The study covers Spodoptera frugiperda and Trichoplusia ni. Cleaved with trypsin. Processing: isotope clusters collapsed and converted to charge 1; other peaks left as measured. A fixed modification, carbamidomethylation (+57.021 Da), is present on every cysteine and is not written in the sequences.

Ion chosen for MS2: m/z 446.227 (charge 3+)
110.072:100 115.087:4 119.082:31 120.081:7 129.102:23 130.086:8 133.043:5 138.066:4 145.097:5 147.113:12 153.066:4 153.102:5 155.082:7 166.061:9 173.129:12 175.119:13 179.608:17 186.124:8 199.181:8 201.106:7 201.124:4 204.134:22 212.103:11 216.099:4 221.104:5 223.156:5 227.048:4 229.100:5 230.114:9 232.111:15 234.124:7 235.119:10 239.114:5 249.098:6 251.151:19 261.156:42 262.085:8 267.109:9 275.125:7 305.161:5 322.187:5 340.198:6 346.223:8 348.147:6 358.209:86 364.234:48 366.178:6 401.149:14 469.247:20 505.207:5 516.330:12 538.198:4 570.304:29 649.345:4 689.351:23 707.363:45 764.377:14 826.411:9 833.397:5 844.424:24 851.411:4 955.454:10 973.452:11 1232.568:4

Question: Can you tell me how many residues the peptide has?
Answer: 13 residues in total.

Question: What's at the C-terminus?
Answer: K = lysine.

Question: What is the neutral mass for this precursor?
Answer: Evaluating 3 × (m/z − 1.00728) gives 1335.659 Da.

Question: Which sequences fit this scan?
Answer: LLHPMGDSQPGGK
Match confidence: good, 95%

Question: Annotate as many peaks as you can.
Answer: 147.113 is y1 | 204.134 is y2 | 261.156 is y3 | 358.209 is y4 | 179.608 is y4^2 | 364.234 is b3 | 649.345 is b6 | 764.377 is b7 | 851.411 is b8 | 129.102 is y1-H2O | 130.086 is y1-NH3 | 186.124 is y2-H2O | 340.198 is y4-H2O | 346.223 is b3-H2O | 833.397 is b8-H2O | 199.181 is a2 | 155.082 is internal PG | 201.106 is internal PM-CO | 212.103 is internal PGG | 216.099 is internal SQ | 223.156 is internal LH-CO | 229.100 is internal PM | 235.119 is internal HP | 251.151 is internal LH | 401.149 is internal PMGD | 110.072 is imm H

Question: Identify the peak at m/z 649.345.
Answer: m/z: 649.345 | Ion: b6 | Description: the first 6 residues (LLHPMG), charge 1+

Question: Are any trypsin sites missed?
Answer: No missed cleavages.

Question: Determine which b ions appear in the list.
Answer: b3, b6, b7 and b8.

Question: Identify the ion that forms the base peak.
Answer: The signal at m/z 110.072 corresponds to imm H, namely the immonium ion of histidine.